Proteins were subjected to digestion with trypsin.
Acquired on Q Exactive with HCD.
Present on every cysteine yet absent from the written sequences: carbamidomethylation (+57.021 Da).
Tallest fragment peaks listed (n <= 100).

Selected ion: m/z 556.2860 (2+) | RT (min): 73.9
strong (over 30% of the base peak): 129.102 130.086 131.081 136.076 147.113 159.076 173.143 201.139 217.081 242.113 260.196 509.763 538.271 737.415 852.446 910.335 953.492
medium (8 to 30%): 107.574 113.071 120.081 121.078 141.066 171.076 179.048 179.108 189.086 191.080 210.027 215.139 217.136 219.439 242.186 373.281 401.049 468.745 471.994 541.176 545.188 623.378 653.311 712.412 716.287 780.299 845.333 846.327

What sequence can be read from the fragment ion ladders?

Neutral mass 1110.557 Da (precursor m/z 556.2860, 2+).

y series from the C-terminal end, starting value H2O + H+ (19.018):
y1 147.113: +128.095 = K
y2 260.196: +113.083 = L/I
y3 373.281: +113.085 = L/I
y5 623.378: +250.097 = a gap consistent with S + Y
y6 737.415: +114.037 = N
y7 852.446: +115.031 = D
y8 953.492: +101.046 = T
From: last y ion; to: whole peptide (MH+); difference: 158.07 = a gap consistent with A + S, or G + T

The steps fix [158.07]TDN[250.097]LLK, where a mass stands for residues that they leave open. Mass does not tell L from I, so L stands for either.

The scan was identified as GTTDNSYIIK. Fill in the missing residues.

158.07: GT, 158.069 by calculation
250.097: SY, 250.095 by calculation
Calculated mass 1110.556 Da; observed 1110.557 Da.

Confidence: secure
Marked peaks:
  147.113 y1
  260.196 y2
  373.281 y3
  623.378 y5
  737.415 y6
  852.446 y7
  953.492 y8
  159.076 b2
  129.102 y1-H2O
  130.086 y1-NH3
  242.186 y2-H2O
  141.066 b2-H2O
  242.113 b3-H2O
  131.081 a2
  189.086 int. TD-CO
  217.081 int. TD
  136.076 imm Y